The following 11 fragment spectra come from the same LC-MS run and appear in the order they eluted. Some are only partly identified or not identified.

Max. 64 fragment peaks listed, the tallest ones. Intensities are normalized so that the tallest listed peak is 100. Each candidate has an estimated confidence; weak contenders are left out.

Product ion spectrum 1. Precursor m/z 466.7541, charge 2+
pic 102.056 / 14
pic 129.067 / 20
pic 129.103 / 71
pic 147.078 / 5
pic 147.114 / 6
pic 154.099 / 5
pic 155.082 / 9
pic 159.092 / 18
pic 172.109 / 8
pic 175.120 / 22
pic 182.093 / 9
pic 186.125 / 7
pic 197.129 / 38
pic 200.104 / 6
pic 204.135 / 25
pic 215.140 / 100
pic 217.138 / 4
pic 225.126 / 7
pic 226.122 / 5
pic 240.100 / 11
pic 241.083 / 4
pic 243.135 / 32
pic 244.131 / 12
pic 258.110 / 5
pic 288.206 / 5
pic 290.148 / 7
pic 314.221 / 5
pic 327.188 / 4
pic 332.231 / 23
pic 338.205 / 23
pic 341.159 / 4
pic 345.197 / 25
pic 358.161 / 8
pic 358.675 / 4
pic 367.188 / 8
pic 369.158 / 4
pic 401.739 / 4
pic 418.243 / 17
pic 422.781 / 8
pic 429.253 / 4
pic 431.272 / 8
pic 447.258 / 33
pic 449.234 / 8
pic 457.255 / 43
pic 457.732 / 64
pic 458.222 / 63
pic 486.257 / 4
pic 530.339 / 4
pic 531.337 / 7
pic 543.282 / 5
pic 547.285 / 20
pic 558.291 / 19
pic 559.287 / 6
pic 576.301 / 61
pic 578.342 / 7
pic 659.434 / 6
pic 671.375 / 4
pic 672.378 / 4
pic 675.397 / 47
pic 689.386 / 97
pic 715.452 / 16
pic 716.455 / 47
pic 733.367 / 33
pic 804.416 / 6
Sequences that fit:
#1 EQPFAGKR, 0.90
Protein match: Adenosylhomocysteinase (ahcY, A0A8S0W2Z2)
Identified fragments: {"675.397": "y6", "338.205": "y6++", "175.120": "y1", "102.056": "a1", "240.100": "b2-H2O", "431.272": "y4", "578.342": "y5", "258.110": "b2", "241.083": "b2-NH3"}

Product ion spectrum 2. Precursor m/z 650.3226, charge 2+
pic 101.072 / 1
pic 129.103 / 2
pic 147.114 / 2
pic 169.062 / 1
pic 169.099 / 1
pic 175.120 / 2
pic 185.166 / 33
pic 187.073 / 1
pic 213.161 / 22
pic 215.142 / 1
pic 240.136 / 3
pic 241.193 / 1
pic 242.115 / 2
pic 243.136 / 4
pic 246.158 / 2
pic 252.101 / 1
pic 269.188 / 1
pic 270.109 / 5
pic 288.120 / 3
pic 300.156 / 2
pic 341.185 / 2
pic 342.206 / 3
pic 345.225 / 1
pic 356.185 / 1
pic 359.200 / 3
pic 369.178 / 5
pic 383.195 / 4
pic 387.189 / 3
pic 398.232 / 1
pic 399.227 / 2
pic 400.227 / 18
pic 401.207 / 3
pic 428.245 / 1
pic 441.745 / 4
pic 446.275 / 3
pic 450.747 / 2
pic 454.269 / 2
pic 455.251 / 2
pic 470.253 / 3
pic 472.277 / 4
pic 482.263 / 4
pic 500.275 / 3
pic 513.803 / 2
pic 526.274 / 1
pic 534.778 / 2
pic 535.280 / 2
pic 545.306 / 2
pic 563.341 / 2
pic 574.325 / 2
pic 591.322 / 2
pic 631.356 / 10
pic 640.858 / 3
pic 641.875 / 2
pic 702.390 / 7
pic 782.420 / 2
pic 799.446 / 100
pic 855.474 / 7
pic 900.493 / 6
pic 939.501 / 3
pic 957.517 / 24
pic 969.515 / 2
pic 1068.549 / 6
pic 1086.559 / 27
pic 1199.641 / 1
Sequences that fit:
#1 DSQNPGGVSVPSR, 0.90
Protein match: D-lysine 5,6-aminomutase alpha subunit (DEACI_2074, A0A8S0W384)
Identified fragments: {"855.474": "y9", "175.120": "y1", "969.515": "y10", "545.306": "y5", "101.072": "imm. Q"}
Likely interfering peptide: VLEGTPAGQTVAR/2 at m/z 649.86, with b2 213.161, y2 246.158, b3 342.206, y3 345.225, b4 399.227, y4 446.275, b5 500.275, y6 631.356, y7 702.390, y8 799.446, y9 900.493, y10 957.517, y11 1086.559, y12 1199.641

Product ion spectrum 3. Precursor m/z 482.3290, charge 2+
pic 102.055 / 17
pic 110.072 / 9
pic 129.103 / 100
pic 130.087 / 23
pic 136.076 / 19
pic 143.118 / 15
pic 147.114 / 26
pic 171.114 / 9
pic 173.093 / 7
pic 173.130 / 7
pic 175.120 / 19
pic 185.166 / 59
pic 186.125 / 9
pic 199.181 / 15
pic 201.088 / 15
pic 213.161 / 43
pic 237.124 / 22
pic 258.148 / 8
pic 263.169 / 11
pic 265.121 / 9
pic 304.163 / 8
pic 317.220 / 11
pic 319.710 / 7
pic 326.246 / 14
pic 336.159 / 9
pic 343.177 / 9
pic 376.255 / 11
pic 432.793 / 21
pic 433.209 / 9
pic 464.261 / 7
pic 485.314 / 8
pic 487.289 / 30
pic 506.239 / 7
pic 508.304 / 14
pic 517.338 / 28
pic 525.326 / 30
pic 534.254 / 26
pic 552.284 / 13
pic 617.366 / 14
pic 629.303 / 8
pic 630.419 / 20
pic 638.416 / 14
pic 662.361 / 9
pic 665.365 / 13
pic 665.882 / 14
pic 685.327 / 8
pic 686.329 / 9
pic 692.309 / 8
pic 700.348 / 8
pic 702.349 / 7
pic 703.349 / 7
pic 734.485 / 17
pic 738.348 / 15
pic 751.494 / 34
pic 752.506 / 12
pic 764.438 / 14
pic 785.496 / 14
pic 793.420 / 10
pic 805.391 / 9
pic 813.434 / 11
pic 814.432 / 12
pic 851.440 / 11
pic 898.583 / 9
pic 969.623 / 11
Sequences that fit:
#1 VILLPRPR, 0.95
Protein match: AAA-ATPase-like protein (DEACI_1852, A0A8S0W7W1)
Identified fragments: {"185.166": "a2", "213.161": "b2", "751.494": "y6", "525.326": "y4", "432.793": "y7++", "175.120": "y1", "734.485": "y6-NH3", "326.246": "b3", "508.304": "y4-NH3", "638.416": "y5", "263.169": "y4++", "376.255": "y6++", "319.710": "y5++"}
Likely interfering peptide: RGEYEGLKESIKTEER/4 at m/z 481.75, with y2 304.163, b3 343.177, y3 433.209, b4 506.239, y4 534.254, b6 692.309, b7 805.391

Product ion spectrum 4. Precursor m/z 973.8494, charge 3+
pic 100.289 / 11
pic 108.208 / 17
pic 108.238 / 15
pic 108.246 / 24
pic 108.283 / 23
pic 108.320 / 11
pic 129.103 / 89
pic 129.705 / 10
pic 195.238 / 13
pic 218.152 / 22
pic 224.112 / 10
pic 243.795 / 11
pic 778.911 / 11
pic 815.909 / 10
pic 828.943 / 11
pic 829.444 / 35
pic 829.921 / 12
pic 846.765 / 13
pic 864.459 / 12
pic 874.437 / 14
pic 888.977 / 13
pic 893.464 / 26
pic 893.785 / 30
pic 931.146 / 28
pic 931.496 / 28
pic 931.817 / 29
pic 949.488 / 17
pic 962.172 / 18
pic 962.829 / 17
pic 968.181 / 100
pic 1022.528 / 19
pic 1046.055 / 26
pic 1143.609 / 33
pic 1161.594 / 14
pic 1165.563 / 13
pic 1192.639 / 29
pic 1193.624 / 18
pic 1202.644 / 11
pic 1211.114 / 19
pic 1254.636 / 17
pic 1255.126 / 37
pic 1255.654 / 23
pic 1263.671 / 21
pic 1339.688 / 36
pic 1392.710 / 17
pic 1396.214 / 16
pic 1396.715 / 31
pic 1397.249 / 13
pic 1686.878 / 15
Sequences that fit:
#1 KLGLSTNDSQVKQQEAGLKQNFGTEAK, 0.90
Identified fragments: {"968.181": "precursor-NH3+++", "129.103": "y1-H2O", "1339.688": "y25++", "829.444": "b8", "1143.609": "b11", "1396.715": "y26++ isotope", "1192.639": "y11", "931.146": "y26+++", "1046.055": "y19++", "893.464": "y25+++", "218.152": "y2", "1263.671": "y12", "1022.528": "y9", "1211.114": "y22++", "1254.636": "y23++", "949.488": "b18++", "1392.710": "y13", "1396.214": "y26++", "888.977": "y16++", "864.459": "b16++", "828.943": "b15++", "815.909": "y15-H2O++"}

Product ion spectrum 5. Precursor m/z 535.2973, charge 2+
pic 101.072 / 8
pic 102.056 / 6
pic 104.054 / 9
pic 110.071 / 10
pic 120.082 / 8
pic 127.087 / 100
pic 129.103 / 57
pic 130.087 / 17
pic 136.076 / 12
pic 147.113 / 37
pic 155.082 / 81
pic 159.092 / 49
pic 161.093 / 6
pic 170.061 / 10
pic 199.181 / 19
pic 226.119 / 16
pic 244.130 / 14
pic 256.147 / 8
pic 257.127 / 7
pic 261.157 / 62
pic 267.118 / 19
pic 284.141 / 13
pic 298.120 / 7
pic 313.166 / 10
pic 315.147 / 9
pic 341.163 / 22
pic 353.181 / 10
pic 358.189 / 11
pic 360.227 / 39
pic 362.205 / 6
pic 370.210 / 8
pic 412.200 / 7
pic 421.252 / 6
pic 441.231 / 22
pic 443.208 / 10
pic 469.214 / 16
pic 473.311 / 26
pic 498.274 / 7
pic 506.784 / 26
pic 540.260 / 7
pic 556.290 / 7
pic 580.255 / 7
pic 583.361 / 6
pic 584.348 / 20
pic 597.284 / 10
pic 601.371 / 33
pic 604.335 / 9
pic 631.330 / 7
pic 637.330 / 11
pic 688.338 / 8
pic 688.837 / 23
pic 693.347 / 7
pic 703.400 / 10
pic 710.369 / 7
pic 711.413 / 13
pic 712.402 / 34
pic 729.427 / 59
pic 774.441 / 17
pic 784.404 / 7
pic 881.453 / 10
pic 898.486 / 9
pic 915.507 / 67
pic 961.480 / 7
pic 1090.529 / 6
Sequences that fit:
#1 GPWQQIVNK, 0.99
Protein match: Bacterial extracellular solute-binding protein (DEACI_3300, A0A8S0X0J7)
Identified fragments: {"127.087": "a2", "155.082": "b2", "915.507": "y7", "261.157": "y2", "729.427": "y6", "129.103": "y1-H2O", "159.092": "imm. W", "360.227": "y3", "147.113": "y1", "712.402": "y6-NH3", "601.371": "y5", "506.784": "y8++", "473.311": "y4", "341.163": "b3", "584.348": "y5-NH3", "130.087": "y1-NH3", "244.130": "y2-NH3", "284.141": "PW internal", "313.166": "a3", "597.284": "b5", "443.208": "WQQ internal", "898.486": "y7-NH3", "315.147": "WQ internal", "101.072": "imm. Q", "256.147": "PW-CO internal", "370.210": "QQI internal", "580.255": "b5-NH3", "556.290": "WQQI internal", "412.200": "PWQ internal", "693.347": "b6-NH3", "710.369": "b6", "257.127": "QQ internal", "540.260": "PWQQ internal", "498.274": "y8-NH3++"}
Likely interfering peptide: MYAVIETGGK/2 at m/z 534.78, with y4 362.205, y6 604.335, y7 703.400, y8 774.441

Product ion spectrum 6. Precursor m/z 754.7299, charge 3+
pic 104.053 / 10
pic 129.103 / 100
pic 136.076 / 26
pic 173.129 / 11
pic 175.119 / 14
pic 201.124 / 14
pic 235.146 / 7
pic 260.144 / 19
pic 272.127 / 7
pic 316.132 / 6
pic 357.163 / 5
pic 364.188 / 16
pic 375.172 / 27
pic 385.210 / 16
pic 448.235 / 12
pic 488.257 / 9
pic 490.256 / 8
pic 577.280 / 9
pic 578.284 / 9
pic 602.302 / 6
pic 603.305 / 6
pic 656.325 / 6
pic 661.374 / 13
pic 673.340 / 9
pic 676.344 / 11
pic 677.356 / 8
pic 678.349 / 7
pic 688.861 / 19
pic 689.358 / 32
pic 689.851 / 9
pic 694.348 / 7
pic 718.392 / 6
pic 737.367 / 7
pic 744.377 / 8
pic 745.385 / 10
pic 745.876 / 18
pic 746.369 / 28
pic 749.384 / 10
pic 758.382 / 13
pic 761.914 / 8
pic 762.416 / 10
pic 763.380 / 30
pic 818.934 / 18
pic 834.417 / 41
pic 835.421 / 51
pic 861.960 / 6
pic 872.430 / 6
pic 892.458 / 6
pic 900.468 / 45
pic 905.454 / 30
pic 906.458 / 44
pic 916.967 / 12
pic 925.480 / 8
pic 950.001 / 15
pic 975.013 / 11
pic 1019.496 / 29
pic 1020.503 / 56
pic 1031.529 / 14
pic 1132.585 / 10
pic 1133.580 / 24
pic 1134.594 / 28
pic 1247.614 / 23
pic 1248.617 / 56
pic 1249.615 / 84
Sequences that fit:
#1 SLYVYNSNPAAVVPDQNRVR, 0.90
Protein match: Dimethyl sulfoxide reductase DmsA (DEACI_1820, A0A8S0XWP5)
Identified fragments: {"900.468": "y16++", "136.076": "imm. Y", "818.934": "y15++", "364.188": "b3", "385.210": "y6-H2O++", "950.001": "y17++", "175.119": "y1", "201.124": "b2", "1031.529": "y18++", "661.374": "y12++", "173.129": "a2", "762.416": "y14++ isotope", "761.914": "y14++", "718.392": "y13++"}
Likely interfering peptide: MKDLNAASVEAAMR/2 at m/z 753.87, with b2 260.144, b3 375.172, y4 448.235, b4 488.257, y5 577.280, b5 602.302, b6 673.340, y6 676.344, b7 744.377, y7 763.380, y8 834.417, y9 905.454, y10 1019.496, y11 1132.585, y12 1247.614

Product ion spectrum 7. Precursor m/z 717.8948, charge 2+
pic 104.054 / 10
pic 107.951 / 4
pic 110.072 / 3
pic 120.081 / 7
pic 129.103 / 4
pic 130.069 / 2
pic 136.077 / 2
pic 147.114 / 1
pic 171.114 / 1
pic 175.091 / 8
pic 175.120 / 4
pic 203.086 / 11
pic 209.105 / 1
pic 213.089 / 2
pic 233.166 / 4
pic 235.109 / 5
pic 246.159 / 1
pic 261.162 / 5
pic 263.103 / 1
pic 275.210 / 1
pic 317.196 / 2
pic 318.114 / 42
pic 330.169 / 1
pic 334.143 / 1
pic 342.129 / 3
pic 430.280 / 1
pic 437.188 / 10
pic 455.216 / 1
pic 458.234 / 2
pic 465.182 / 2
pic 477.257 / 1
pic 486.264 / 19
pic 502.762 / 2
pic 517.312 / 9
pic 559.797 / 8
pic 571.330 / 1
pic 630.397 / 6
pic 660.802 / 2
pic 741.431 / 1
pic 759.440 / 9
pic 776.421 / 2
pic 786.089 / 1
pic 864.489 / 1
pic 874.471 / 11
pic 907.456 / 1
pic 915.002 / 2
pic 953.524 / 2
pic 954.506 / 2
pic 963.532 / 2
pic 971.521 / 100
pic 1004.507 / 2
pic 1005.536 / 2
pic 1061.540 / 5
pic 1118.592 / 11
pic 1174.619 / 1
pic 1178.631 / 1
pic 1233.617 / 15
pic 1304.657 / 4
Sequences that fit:
#1 LFIGPMSASELAAK, 0.90
Protein match: Exopolysaccharide biosynthesis protein (DEACI_2536, A0A8S0XC12)
Identified fragments: {"104.054": "imm. M", "120.081": "imm. F", "1061.540": "y11", "261.162": "b2", "1304.657": "y13-NH3", "129.103": "y1-H2O", "233.166": "a2", "1004.507": "y10", "502.762": "y10++", "776.421": "y8", "147.114": "y1", "1174.619": "y12", "907.456": "y9"}
Likely interfering peptide: MADFPDEISLAAR/2 at m/z 718.35, with y1 175.120, b2 203.086, y2 246.159, y3 317.196, b3 318.114, y4 430.280, b4 465.182, y5 517.312, y6 630.397, y7 759.440, y8 874.471, y9 971.521, y10 1118.592, y11 1233.617

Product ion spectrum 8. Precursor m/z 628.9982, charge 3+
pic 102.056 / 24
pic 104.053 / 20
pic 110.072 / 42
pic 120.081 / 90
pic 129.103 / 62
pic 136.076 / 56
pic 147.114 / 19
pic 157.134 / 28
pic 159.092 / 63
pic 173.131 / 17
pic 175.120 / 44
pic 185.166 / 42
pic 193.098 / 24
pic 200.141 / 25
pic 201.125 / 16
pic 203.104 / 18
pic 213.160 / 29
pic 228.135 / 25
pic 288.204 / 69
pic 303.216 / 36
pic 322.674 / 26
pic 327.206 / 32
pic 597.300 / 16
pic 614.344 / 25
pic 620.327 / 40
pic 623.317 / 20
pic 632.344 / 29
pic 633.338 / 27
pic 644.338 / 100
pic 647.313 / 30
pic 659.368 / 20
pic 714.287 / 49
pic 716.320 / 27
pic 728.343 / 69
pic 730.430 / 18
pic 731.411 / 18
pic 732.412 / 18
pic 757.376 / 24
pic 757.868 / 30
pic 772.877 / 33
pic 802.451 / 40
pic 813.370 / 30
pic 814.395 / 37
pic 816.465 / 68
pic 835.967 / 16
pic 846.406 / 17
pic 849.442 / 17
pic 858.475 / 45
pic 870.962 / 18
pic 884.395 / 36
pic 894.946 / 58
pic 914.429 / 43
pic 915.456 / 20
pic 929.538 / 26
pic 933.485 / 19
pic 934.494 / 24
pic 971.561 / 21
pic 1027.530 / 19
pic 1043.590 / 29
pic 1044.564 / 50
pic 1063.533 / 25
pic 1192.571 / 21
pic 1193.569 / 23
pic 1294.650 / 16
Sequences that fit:
#1 RDPMDLWLTIPEDKR, 0.90
Protein match: Plasmid pRiA4b ORF-3 protein (DEACI_1711, A0A8S0VY48)
Identified fragments: {"644.338": "y5", "728.343": "b6", "159.092": "imm. W", "858.475": "y7", "175.120": "y1", "914.429": "b7", "303.216": "y2", "322.674": "y5++", "102.056": "imm. E", "971.561": "y8", "104.053": "imm. M", "623.317": "precursor-NH3+++"}
Likely interfering peptide: AHNFDEVALGYTEEMAVEEAKR/4 at m/z 628.05, with y5 632.344, b6 714.287, y6 731.411, y7 802.451, b8 884.395, y8 933.485

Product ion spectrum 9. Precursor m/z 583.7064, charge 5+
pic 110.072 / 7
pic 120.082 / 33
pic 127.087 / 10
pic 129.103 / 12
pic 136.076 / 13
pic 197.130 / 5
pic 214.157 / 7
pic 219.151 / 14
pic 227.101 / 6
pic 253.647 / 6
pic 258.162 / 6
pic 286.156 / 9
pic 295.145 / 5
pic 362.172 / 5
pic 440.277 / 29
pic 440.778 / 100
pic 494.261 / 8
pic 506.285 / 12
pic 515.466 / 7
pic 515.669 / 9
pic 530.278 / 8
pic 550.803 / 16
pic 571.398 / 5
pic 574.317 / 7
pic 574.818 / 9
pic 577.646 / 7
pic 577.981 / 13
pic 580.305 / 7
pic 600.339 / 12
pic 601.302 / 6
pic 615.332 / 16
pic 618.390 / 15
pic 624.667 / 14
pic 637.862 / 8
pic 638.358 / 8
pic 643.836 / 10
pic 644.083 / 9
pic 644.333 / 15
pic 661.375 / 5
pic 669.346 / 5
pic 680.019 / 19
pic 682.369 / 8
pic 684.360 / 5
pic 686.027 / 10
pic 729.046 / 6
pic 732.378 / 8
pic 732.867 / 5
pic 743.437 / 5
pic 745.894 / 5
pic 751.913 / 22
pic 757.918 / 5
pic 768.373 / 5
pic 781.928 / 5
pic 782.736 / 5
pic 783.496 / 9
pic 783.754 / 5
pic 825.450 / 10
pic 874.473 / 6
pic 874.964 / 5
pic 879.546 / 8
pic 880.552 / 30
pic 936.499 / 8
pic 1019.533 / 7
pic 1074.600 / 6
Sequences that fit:
#1 QLTPEMAFHLGQAGAYVLSKEHPHPR, 0.60
Identified fragments: {"120.082": "imm. F", "550.803": "y9++", "136.076": "imm. Y", "600.339": "y10++", "506.285": "y4", "494.261": "y8++", "110.072": "imm. H", "214.157": "a2", "253.647": "y4++", "768.373": "b15-NH3++", "782.736": "y21+++", "745.894": "y13++"}

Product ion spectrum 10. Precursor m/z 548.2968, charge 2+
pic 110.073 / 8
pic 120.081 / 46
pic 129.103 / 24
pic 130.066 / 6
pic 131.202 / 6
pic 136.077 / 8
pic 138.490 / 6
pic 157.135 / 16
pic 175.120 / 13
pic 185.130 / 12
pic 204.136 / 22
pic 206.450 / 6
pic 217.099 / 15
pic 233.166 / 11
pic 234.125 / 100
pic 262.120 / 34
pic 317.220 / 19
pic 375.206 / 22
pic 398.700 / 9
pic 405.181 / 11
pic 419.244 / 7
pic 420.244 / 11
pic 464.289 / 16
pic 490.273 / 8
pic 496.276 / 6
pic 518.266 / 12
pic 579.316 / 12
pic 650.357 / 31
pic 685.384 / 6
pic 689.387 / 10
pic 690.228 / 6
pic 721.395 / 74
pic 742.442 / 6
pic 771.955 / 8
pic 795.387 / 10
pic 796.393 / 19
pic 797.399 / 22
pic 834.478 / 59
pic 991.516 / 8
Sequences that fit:
#1 NFLAADFLGK, 0.99
Protein match: 3-oxoacyl-[acyl-carrier-protein] synthase 2 (DEACI_2641, A0A8S0X5W5)
Identified fragments: {"234.125": "a2", "721.395": "y7", "834.478": "y8", "120.081": "imm. F", "262.120": "b2", "650.357": "y6", "129.103": "y1-H2O", "375.206": "b3", "204.136": "y2", "317.220": "y3", "464.289": "y4", "157.135": "LA-CO internal", "579.316": "y5", "185.130": "LA internal", "405.181": "AADF internal"}

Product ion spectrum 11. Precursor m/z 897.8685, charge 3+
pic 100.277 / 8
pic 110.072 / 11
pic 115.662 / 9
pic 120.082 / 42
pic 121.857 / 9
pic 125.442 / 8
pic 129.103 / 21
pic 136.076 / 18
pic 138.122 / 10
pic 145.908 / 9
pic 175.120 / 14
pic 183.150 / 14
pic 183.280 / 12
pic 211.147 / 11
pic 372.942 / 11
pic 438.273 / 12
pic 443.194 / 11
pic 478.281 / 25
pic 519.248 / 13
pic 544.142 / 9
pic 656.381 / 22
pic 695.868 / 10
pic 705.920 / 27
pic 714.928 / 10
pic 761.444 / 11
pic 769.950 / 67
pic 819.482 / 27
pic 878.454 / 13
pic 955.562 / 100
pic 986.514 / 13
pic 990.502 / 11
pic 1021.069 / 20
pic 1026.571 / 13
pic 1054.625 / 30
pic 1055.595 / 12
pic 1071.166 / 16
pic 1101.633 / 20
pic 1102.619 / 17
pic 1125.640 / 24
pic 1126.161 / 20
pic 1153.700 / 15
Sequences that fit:
#1 ANHLDPARLLPLVQVVPAGITEIVR, 0.90
Protein match: DsrE/DsrF-like family (DEACI_1552, A0A8S0W884)
Identified fragments: {"955.562": "y9", "769.950": "b14++", "1054.625": "y10", "819.482": "b15++", "705.920": "b13++", "478.281": "y9++", "656.381": "b12++", "1101.633": "b10", "1071.166": "y20++", "1153.700": "y11", "175.120": "y1", "183.150": "LP-CO internal", "438.273": "PLVQ internal", "110.072": "imm. H", "761.444": "b14-NH3++", "211.147": "LP internal"}

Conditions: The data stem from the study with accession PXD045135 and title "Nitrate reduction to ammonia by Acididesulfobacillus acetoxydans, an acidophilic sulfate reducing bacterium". The sample derives from Acididesulfobacillus acetoxydans. Sample conditions: strain: DSM 29876; material: cells; medium: anoxic basal medium with glycerol and yeast extract; time: mid-exponential phase; treatment: nitrate as electron acceptor (20 mM nitrate). Enzyme: trypsin. Instrument: Orbitrap Exploris 480, HCD.